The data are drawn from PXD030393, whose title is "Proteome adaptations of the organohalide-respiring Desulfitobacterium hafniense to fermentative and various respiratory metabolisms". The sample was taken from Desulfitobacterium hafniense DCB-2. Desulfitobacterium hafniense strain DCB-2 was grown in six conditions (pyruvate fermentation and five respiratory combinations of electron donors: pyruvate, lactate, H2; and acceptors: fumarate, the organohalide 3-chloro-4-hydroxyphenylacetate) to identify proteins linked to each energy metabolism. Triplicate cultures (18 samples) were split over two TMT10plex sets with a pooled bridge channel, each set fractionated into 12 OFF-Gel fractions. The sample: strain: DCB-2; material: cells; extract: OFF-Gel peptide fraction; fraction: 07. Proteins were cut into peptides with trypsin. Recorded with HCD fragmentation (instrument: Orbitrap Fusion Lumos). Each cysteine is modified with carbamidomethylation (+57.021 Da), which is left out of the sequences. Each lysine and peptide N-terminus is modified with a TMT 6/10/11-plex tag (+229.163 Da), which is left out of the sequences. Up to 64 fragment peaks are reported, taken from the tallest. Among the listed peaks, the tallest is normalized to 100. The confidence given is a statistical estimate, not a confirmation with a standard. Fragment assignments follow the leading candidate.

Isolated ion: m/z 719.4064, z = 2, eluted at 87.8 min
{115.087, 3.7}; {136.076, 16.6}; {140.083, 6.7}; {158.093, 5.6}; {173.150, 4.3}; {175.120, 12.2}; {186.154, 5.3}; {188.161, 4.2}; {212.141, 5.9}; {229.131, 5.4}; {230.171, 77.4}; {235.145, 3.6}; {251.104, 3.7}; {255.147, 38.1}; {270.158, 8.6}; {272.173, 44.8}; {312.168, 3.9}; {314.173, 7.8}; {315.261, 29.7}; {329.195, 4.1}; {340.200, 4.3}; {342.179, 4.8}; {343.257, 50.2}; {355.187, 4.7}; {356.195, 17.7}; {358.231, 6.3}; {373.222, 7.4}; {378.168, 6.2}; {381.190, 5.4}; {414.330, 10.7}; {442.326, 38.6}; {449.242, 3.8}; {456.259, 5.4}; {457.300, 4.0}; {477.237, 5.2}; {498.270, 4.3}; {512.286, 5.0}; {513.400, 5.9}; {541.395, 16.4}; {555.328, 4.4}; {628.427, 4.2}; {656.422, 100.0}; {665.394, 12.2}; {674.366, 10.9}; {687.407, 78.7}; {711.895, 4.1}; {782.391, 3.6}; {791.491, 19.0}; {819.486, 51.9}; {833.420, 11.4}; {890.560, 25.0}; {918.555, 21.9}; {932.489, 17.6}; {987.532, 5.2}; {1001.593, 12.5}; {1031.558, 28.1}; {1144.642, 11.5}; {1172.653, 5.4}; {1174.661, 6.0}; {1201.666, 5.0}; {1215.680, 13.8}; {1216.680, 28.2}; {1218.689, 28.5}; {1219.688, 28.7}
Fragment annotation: y1 +R (175.120); y2 +P (272.173); y3 +T (373.222); y6 +YVM[+15.9949] (782.391); b1 +L (343.257); b2 +V (442.326); b3 +V (541.395); b4 +D (656.422); b5 +Y (819.486); b6 +V (918.555); y1-NH3 (158.093); y2-NH3 (255.147); y3-NH3 (356.195); y4-CH4SO (456.259); y5-CH4SO (555.328); y7-CH4SO (833.420); y8-CH4SO (932.489); y9-CH4SO (1031.558); b7-CH4SO (1001.593); a1 (315.261); a2 (414.330); a3 (513.400); a4 (628.427); a5 (791.491); a6 (890.560); prec-CH4SO^2+ (687.407); VVD internal (314.173); VDY internal (378.168); VVDY internal (477.237); imm. Y (136.076); whole tag (230.171)
Assignment: LVVDYVM[+15.9949]TPR (0.99)
Modifications: oxidation on M7; Error: +5.7 ppm; Explained intensity: 75%; Measured neutral mass: 1436.798 Da; Order taken from the database: none